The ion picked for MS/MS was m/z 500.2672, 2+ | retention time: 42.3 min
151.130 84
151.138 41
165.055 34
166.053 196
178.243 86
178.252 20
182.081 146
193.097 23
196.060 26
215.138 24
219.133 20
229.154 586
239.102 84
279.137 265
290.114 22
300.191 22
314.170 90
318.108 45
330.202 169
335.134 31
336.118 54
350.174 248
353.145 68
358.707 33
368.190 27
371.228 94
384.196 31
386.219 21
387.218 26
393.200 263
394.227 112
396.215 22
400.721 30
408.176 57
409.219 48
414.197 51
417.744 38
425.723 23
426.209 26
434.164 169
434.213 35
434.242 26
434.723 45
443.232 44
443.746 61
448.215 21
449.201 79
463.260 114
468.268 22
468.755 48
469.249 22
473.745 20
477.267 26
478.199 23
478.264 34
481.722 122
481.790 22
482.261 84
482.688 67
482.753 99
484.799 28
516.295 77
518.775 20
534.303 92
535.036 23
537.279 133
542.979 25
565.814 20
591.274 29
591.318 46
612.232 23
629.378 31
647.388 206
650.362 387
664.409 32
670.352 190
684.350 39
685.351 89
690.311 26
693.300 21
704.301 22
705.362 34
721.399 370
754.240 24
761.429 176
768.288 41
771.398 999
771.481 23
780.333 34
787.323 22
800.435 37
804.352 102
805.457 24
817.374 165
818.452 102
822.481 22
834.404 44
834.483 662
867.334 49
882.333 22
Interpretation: THAVQIALM[Oxidation] (confidence 99%)
PTMs: oxidation on M9; Precursor mass error: -2.1 ppm; Explained intensity: 30%; Measured neutral mass: 998.520 Da
Assigned peaks: b8+ 834.48; b6+ 650.36; b7+ 721.40; y2+ 279.14; y3+ 350.17; y1+ 166.05; y7+ 761.43; b5+ 537.28; y4+ 463.26; b4+ 409.22; y5+ 591.32; b8++ 417.74; y2-CH4SO+ 215.14; parent-CH4SO++ 468.27
Probable co-eluting peptide: VPHSIINGY, 2+, precursor 500.27. Ions: y1+ 182.08; y2+ 239.10; y3+ 353.15; b5+ 534.30; b6+ 647.39; b8+ 818.45

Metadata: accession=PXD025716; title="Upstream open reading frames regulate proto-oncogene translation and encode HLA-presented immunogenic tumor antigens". organism=Homo sapiens. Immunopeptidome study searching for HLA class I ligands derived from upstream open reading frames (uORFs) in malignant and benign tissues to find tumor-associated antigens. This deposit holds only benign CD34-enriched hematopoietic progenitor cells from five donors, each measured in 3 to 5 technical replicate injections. The sample: material: CD34-enriched hematopoietic progenitor cells from mobilized blood; clinical group: benign (no hematological malignancy); extract: HLA class I peptides (W6/32 immunoaffinity); method: nano-LC-MS/MS, Orbitrap Fusion Lumos, CID, positive. These are peptides measured without any protease digest. Tandem mass spectra were obtained by CID.